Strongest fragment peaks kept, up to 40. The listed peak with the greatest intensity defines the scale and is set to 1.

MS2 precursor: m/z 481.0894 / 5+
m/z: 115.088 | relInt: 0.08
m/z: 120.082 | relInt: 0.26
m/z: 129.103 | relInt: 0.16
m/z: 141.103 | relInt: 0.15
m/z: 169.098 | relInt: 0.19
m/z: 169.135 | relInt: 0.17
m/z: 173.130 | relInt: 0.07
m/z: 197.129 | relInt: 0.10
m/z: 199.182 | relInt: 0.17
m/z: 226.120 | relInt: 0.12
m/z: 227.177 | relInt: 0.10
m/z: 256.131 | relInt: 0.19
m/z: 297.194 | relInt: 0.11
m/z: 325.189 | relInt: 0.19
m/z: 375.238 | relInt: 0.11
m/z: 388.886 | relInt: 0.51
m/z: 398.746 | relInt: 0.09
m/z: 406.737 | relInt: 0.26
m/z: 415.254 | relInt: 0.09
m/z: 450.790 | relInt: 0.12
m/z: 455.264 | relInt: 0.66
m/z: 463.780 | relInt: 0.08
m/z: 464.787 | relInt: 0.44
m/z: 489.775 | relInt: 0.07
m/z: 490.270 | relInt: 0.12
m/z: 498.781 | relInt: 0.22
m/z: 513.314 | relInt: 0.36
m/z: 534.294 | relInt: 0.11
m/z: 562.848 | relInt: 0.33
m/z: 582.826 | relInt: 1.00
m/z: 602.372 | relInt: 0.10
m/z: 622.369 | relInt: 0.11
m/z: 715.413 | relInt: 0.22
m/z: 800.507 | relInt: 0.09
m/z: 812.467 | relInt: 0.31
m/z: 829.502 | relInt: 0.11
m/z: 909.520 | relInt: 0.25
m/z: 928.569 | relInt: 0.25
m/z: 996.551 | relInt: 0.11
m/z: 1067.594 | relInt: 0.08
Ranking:
- KKTVFPGAVPVLPASPPPKDSLR: confident, 99%
Explained intensity: 87%; Bonds covered: 13 of 22; Organism: Homo sapiens
Ions assigned:
y3: 375.238
y4: 490.270
y6: 715.413
y7: 812.467
y7++: 406.737
y8: 909.520
y8++: 455.264
y9: 996.551
y9++: 498.781
y10: 1067.594
y10++: 534.294
y11++: 582.826
y11+++: 388.886
b2++: 129.103
b8: 829.502
b8++: 415.254
b9: 928.569
b9++: 464.787
b10++: 513.314
b11++: 562.848
y9-H2O++: 489.775
int. PA-CO: 141.103
int. PA: 169.098
int. VP-CO: 169.135
int. VP: 197.129
int. PGA: 226.120
int. PAS: 256.131
int. PGAV: 325.189
immonium F: 120.082

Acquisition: Taxonomy: Homo sapiens. The sample: extract: whole proteome; method: triplex SILAC (light/medium/heavy), basic reversed-phase fractionation, Q Exactive; silac mix: light DMSO, medium lenalidomide 1 uM, heavy lenalidomide 10 uM; fraction: 24. Proteolysis was carried out with trypsin. Peptide fragmentation: HCD.